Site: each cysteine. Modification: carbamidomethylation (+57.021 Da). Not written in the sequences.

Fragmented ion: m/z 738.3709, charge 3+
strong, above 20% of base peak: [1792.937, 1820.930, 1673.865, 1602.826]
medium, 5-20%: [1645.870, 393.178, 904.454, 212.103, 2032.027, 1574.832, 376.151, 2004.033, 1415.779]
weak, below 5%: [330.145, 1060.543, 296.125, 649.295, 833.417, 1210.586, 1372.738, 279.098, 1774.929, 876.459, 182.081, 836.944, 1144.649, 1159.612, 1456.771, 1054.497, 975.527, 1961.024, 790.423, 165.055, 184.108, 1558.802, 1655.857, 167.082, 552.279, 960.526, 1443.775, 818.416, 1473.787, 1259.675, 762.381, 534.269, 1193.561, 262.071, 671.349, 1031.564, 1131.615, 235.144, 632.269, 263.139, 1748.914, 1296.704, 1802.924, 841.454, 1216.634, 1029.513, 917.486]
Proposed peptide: VYDRDLAAVGVGRTEAFPNY [99%]
Mods: none
Elemental formula: C99H149N27O31
Monoisotopic mass: 2212.0913 Da
Error: -0.2 ppm
Explained intensity: 87%
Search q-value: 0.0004
Residues the ladder does not order: V1-Y2, D3-R4
Annotated peaks: [(1792.94, "a17"), (1820.93, "b17"), (1673.87, "b16"), (1602.83, "b15"), (1645.87, "a16"), (393.18, "y3"), (904.45, "b8"), (212.10, "internal PN"), (2032.03, "b19"), (1574.83, "a15"), (376.15, "y3-NH3"), (2004.03, "a19"), (1060.54, "b10"), (296.13, "y2"), (649.30, "b5"), (833.42, "b7"), (1210.59, "y11"), (1372.74, "b13"), (279.10, "y2-NH3"), (876.46, "a8"), (182.08, "y1"), (1159.61, "b11"), (1054.50, "y9"), (184.11, "internal PN-CO"), (1655.86, "b16-H2O"), (1473.79, "b14"), (762.38, "b6"), (534.27, "b4"), (1193.56, "y11-NH3"), (1131.62, "a11"), (235.14, "a2"), (632.27, "b5-NH3"), (263.14, "b2"), (1802.92, "b17-H2O"), (1216.63, "b12")]

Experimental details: Organism(s): Caenorhabditis elegans. Sample details: strain: syp-4::ha(ie29); gfp::cosa-1(meIs8); genotype: HA-tagged SYP-4, GFP-tagged COSA-1; material: meiotic nuclei from germline; time: young adult (48 hours after L1); medium: peptone-enriched nematode growth medium with E. coli OP50; treatment: bait: anti-HA antibody (SYP-4::HA); extract: anti-HA immunoprecipitation, in-gel digestion. enzyme=chymotrypsin.